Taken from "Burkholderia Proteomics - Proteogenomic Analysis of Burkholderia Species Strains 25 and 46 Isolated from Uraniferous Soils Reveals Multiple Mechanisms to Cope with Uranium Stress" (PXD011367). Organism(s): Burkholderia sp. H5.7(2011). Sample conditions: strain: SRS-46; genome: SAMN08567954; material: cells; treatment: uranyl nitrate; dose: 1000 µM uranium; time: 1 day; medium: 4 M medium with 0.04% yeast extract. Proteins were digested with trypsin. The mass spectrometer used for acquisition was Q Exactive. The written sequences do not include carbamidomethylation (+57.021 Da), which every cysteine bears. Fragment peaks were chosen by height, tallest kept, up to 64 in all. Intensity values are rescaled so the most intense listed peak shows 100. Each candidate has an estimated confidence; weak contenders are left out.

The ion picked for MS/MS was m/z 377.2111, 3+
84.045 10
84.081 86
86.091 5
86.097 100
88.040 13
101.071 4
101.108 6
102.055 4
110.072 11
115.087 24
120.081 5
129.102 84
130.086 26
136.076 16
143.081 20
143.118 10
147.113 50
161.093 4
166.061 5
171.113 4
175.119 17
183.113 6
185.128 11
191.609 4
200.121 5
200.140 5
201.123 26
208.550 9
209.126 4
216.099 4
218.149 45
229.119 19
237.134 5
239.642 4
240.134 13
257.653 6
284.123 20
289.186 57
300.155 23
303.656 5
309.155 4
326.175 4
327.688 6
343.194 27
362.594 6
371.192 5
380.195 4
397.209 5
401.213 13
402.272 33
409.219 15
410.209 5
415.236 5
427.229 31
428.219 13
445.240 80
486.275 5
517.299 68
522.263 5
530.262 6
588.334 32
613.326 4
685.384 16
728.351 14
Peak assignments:
* 147.113 = y1+ +K
* 218.149 = y2+ +A
* 289.186 = y3+ +A
* 402.272 = y4+ +I
* 517.299 = y5+ +D
* 588.334 = y6+ +A
* 685.384 = y7+ +P
* 343.194 = y7++
* 445.240 = b4+
* 613.326 = b6+ +PA
* 728.351 = b7+ +D
* 129.102 = y1-H2O+
* 130.086 = y1-NH3+
* 200.140 = y2-H2O+
* 201.123 = y2-NH3+
* 240.134 = b2-NH3+
* 120.081 = b2-H2O++
* 427.229 = b4-H2O+
* 428.219 = b4-NH3+
* 101.108 = a1+
* 115.087 = int AA-CO
* 143.081 = int AA
* 185.128 = int IA
* 216.099 = int QS
* 229.119 = int DI
* 284.123 = int PAD
* 300.155 = int ADI
* 371.192 = int ADIA
* 397.209 = int PADI
* 84.045 = imm. Q-NH3
* 84.081 = imm. K-NH3
* 86.097 = imm. L/I
* 88.040 = imm. D
* 101.071 = imm. Q
ID: KQSTPADIAAK 99%
PTMs: none
Calculated mass: 1128.6139 Da
Explained intensity: 83%
Bonds covered: 7 of 10
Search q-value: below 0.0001
Precursor neutral mass: 1128.611 Da
Stretches of unproven order: K1-T4